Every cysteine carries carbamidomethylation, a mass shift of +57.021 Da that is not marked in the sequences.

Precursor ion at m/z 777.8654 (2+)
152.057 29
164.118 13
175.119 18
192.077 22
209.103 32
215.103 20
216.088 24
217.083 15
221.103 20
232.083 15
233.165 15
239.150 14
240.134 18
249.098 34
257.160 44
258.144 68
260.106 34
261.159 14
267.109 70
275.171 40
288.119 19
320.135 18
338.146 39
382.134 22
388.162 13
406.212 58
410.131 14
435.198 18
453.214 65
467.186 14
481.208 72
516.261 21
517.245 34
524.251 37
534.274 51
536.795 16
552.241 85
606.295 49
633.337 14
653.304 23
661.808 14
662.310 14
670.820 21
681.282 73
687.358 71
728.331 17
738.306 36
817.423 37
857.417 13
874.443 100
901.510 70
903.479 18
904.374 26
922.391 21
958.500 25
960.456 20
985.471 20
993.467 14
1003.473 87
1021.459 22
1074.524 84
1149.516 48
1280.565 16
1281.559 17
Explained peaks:
  874.443 y8
  552.241 b5
  1074.524 y10
  681.282 b6
  481.208 b4
  267.109 int(EH)
  258.144 y2-NH3
  406.212 y3
  534.274 y4
  606.295 y11^2+
  1149.516 b11
  257.160 y2-H2O
  275.171 y2
  338.146 int(EHA)
  817.423 y7
  738.306 b7
  260.106 int(QM)
  249.098 int(EH-H2O)
  517.245 y4-NH3
  209.103 int(HA)
  904.374 b9-H2O
  382.134 int(DEH)
  1021.459 b10
  516.261 y4-H2O
  670.820 y12^2+
  922.391 b9
  985.471 y9-H2O
  215.103 b2
  320.135 int(EHA-H2O)
  728.331 y13^2+
  1281.559 b12 13C
  1280.565 b12
  993.467 a10
  633.337 y5
  467.186 int(EHAE)
  662.310 y12-NH3^2+
  661.808 y12-H2O^2+
  388.162 int(QMQ)
  857.417 y8-NH3
Best candidate: VDEHAEGPSVQMQK
Reliability: firm, 99%
Mods: none
Theoretical neutral mass: 1553.7144 Da
Precursor mass error: +1.2 ppm
Explained intensity: 67%
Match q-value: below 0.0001
Source protein: Small ribosomal subunit protein bS6 (rpsF, Q5LR50)
Position in protein: 93-106
Observed mass: 1553.716 Da
Order taken from the database: P8-S9, Q13-K14

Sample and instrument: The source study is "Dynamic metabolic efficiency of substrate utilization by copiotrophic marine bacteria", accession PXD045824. Species in the dataset: Alteromonas macleodii and Ruegeria pomeroyi DSS-3. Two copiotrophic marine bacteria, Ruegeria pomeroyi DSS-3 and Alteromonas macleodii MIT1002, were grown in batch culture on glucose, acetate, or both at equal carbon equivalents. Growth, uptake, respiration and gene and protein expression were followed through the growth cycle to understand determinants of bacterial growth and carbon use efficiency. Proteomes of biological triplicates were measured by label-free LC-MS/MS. Sample details: strain: DSS-3; material: cells; medium: glucose + acetate. Digestion was done with trypsin. Run on Orbitrap Fusion.